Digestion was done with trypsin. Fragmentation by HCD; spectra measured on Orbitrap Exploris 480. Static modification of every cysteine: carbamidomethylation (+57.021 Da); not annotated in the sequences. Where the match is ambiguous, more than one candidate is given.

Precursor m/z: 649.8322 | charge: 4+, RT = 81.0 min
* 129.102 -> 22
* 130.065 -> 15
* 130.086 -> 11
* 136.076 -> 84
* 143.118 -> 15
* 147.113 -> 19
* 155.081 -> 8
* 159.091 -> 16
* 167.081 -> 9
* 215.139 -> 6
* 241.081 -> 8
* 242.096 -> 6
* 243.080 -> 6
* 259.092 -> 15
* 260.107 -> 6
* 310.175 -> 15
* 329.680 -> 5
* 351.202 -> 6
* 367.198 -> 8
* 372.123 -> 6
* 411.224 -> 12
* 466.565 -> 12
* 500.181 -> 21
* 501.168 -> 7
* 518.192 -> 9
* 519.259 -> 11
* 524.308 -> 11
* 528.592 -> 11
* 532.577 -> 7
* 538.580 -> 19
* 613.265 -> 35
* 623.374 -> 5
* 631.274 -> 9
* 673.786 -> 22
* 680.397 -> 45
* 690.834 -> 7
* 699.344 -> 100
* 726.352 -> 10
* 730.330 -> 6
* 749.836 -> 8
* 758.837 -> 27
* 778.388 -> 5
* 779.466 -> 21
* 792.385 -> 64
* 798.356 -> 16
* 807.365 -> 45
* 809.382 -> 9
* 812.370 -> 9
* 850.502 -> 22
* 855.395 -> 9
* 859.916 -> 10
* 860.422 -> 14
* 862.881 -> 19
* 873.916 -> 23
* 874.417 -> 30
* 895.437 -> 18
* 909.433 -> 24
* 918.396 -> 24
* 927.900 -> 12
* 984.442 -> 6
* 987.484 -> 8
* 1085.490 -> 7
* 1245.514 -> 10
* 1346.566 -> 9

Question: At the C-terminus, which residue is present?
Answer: That is lysine (K).

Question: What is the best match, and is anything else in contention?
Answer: IRHHNYARSFDWYAVGVLTYK
Estimated probability: 90%

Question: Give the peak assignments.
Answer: {"y(1)-H2O": 129.102, "y(1)-NH3": 130.086, "imm. Y": 136.076, "y(1)": 147.113, "imm. W": 159.091, "internal LT": 215.139, "y(2)": 310.175, "b(5)^2+": 329.680, "y(3)": 411.224, "b(11)^3+": 466.565, "y(4)": 524.308, "b(12)^3+": 528.592, "y(5)": 623.374, "y(6)": 680.397, "b(11)-NH3^2+": 690.834, "b(11)^2+": 699.344, "y(7)": 779.466, "b(12)^2+": 792.385, "y(8)": 850.502, "b(13)^2+": 873.916, "b(13)^2+ iso1": 874.417, "b(14)^2+": 909.433, "b(16)^2+": 987.484}